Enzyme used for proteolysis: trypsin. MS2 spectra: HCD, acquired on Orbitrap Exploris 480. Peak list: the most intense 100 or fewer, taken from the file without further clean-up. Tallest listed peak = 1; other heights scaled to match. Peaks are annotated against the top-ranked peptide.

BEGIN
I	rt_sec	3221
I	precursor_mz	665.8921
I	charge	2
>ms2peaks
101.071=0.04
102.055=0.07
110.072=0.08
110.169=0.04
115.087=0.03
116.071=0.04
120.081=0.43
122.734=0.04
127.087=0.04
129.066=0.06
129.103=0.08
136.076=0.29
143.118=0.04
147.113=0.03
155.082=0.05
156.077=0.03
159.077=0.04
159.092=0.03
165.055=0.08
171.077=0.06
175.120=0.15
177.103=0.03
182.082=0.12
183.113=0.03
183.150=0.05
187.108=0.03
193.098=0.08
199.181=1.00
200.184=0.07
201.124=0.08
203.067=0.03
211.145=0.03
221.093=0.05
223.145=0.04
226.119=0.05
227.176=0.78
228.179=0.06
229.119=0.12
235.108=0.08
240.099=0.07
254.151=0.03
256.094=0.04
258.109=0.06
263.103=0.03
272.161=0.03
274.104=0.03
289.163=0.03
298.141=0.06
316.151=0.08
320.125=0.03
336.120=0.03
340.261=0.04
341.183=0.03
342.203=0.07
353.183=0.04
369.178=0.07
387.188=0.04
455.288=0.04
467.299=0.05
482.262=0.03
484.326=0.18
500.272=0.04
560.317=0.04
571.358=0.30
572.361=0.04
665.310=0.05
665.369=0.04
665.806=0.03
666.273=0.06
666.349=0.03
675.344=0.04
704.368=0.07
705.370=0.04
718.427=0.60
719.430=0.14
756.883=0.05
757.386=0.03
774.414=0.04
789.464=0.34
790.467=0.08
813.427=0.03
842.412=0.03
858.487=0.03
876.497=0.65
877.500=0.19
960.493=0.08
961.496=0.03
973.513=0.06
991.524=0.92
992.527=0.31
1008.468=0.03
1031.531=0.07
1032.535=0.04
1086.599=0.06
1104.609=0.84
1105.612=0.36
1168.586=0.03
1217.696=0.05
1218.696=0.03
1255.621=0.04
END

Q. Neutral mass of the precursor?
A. (m/z − 1.00728) × 2 = 1329.770 Da.

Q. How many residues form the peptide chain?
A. It contains 12 residues.

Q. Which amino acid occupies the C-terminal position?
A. R, arginine.

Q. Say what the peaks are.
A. 175.120 is y(1) | 484.326 is y(4) | 571.358 is y(5) | 718.427 is y(6) | 789.464 is y(7) | 876.497 is y(8) | 991.524 is y(9) | 1104.609 is y(10) | 1217.696 is y(11) | 227.176 is b(2) | 340.261 is b(3) | 455.288 is b(4) | 467.299 is y(4)-NH3 | 858.487 is y(8)-H2O | 973.513 is y(9)-H2O | 1086.599 is y(10)-H2O | 199.181 is a(2) | 159.077 is internal SA | 183.150 is internal PI-CO | 201.124 is internal LD-CO | 203.067 is internal DS | 211.145 is internal PI | 229.119 is internal LD | 235.108 is internal FS | 256.094 is internal DSA-H2O | 274.104 is internal DSA | 298.141 is internal LDS-H2O | 316.151 is internal LDS | 342.203 is internal LLD | 387.188 is internal LDSA | 120.081 is imm F | 200.184 is a(2)+i | 228.179 is b(2)+i | 572.361 is y(5)+i | 719.430 is y(6)+i | 790.467 is y(7)+i | 877.500 is y(8)+i | 992.527 is y(9)+i | 1105.612 is y(10)+i | 1218.696 is y(11)+i

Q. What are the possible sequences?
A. LLLDSAFSPIVR
Assignment confidence: 99%
Runners-up: none in contention

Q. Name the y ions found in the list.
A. y1, y4, y5, y6, y7, y8, y9, y10 and y11.

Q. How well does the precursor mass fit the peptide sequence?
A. Using the theoretical m/z of 665.8901, one obtains an error of +3.0 ppm.

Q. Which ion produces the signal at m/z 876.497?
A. The peak at m/z 876.497 is the ion y(8), which here means the last 8 residues (SAFSPIVR), charge 1+.

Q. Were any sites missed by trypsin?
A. Missed cleavages: none.